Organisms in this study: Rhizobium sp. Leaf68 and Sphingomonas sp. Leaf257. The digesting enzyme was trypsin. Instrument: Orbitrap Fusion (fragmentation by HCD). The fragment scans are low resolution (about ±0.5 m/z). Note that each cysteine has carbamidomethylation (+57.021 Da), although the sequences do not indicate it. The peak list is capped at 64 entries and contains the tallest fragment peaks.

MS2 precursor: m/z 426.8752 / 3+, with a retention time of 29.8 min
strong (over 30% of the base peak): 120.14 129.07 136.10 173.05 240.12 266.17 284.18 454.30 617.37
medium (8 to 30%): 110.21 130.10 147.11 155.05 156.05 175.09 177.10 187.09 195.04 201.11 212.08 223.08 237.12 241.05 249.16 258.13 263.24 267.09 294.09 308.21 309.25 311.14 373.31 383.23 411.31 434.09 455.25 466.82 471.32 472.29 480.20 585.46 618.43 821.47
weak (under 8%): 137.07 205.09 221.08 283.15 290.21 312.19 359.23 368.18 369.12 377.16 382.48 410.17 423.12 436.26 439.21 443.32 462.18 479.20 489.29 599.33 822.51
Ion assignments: [(147.11, "y1"), (284.18, "y2"), (383.23, "y3"), (454.30, "y4"), (617.37, "y5"), (821.47, "y7"), (411.31, "y7++"), (258.13, "b2"), (129.07, "y1-H2O"), (266.17, "y2-H2O"), (436.26, "y4-H2O"), (240.12, "b2-H2O"), (311.14, "b3-H2O"), (249.16, "b5-H2O++"), (489.29, "b9-H2O++"), (110.21, "imm H"), (120.14, "imm F"), (136.10, "imm Y"), (455.25, "y4 M+1"), (618.43, "y5 M+1"), (822.51, "y7 M+1")]
Putative IDs:
#1 EQAEGFYAVHK: 0.99
Elemental formula: C58H83N15O18; Calculated mass: 1277.6041 Da; Precursor error: -0.2 ppm; Explained intensity: 59%; Backbone bonds with an ion: 7 of 10; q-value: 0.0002; Neutral mass: 1277.604 Da; Residues whose order the peaks leave open: E1-Q2, A3-E4, G5-F6